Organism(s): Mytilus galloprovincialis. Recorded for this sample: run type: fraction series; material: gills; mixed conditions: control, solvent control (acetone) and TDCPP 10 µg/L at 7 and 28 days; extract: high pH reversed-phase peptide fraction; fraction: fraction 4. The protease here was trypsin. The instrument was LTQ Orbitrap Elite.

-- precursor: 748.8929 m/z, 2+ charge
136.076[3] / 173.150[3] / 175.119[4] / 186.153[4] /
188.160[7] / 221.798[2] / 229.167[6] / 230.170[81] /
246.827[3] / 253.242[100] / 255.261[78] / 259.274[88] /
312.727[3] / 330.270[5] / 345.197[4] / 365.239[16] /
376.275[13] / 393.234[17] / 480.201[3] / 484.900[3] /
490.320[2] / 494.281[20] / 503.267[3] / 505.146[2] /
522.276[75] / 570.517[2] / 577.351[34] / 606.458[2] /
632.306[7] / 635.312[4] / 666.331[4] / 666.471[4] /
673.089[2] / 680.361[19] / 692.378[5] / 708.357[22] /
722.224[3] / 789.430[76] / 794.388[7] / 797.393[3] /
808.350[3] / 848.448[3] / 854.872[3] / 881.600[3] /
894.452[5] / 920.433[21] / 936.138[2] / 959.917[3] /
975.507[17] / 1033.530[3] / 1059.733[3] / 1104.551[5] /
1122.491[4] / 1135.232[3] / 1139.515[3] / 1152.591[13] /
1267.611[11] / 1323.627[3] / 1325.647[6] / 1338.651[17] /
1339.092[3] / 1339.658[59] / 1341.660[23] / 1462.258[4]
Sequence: (+229.16)-YEWPDSNK(+229.16)
Match confidence: near certain
Calculated mass: 1495.7713 Da
Precursor error: -0.0 ppm
Matched intensity: 45%
Bond coverage: 7 of 7
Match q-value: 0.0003
From protein: Uncharacterized protein (MGAL_10B075731, A0A8B6HFP0)
Residues: 123-130
Organism: Mytilus galloprovincialis
Precursor neutral mass: 1495.771 Da
Residues the ladder does not order: none
Fragment assignments:
136.076 imm Y
230.170 intact tag
365.239 a1
376.275 y1
393.234 b1
490.320 y2
494.281 a2
522.276 b2
577.351 y3
680.361 a3
692.378 y4
708.357 b3
789.430 y5
920.433 b5
975.507 y6
1104.551 y7